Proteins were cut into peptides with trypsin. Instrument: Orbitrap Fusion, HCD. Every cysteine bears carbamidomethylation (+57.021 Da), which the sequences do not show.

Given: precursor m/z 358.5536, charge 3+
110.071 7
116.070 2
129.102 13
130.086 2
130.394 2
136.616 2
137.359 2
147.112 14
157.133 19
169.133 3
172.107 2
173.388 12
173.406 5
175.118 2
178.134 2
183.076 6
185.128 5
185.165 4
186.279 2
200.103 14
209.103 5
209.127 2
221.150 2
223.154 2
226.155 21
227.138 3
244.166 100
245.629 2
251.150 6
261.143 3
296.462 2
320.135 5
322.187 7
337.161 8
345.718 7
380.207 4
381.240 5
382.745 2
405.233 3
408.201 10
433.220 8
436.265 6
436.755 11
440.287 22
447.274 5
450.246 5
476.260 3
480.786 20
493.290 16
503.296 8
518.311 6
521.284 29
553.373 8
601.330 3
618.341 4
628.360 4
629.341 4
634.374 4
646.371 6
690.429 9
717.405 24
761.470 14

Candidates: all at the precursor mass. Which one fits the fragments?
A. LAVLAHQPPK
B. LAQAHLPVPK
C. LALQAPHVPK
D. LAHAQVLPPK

B

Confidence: 0.99
Fragment annotation:
y2 244.166
b5 521.284
y4 440.287
y2-H2O 226.155
y9^2+ 480.786
a2 157.133
a5 493.290
internal AQ 200.103
y1 147.112
y7 761.470
y1-H2O 129.102
y8-NH3^2+ 436.755
internal AQAH 408.201
y6 690.429
y5 553.373
internal QAH 337.161
internal AHL 322.187
H immonium 110.071
y6^2+ 345.718
internal HL 251.150
b2 185.128
internal QAHL 450.246
internal AH 209.103
y7^2+ 381.240
internal HLPV 447.274
b6 634.374
y2-NH3 227.138
b5^2+ 261.143
internal HL-CO 223.154
y1-NH3 130.086
internal AQ-CO 172.107